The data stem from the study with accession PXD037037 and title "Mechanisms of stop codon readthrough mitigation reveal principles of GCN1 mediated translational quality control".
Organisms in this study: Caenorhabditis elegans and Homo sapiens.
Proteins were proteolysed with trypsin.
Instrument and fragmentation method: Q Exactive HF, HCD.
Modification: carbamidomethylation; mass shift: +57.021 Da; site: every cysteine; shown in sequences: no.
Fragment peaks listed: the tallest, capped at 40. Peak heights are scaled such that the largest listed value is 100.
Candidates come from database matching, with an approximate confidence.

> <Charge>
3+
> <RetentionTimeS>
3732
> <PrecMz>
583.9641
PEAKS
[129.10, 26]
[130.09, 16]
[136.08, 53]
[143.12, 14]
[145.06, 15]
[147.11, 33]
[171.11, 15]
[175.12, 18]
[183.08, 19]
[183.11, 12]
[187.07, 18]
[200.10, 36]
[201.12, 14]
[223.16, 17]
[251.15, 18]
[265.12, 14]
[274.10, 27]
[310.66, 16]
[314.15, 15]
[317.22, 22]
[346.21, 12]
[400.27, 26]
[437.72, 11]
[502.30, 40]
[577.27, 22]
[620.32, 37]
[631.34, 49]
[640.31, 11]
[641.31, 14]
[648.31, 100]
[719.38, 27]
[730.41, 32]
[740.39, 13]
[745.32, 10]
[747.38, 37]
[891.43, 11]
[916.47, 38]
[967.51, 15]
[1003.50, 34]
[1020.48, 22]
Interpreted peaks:
mz,ion
129.10,y_1-H2O
130.09,y_1-NH3
136.08,imm Y
143.12,int. AV-CO
145.06,int. SG
147.11,y_1
171.11,int. AV
187.07,int. GE
274.10,int. SGE
317.22,y_3
502.30,y_5
577.27,b_5
620.32,a_6
631.34,y_6
648.31,b_6
719.38,a_7
730.41,y_7
747.38,b_7
891.43,b_9
916.47,y_9
1003.50,y_10
1020.48,b_10
Putative peptide: GREAYAVSGEVEGQGLK 99%
Formula: C74H120N22O27
Monoisotopic mass: 1748.8693 Da
Mass error: +0.7 ppm
Explained intensity: 70%
Protein: Protein lin-28 (lin-28, P92186)
Location: 111-127
Organism: Caenorhabditis elegans
Neutral mass: 1748.870 Da
Residues the ladder does not order: G1-Y5, G13-Q14, G15-L16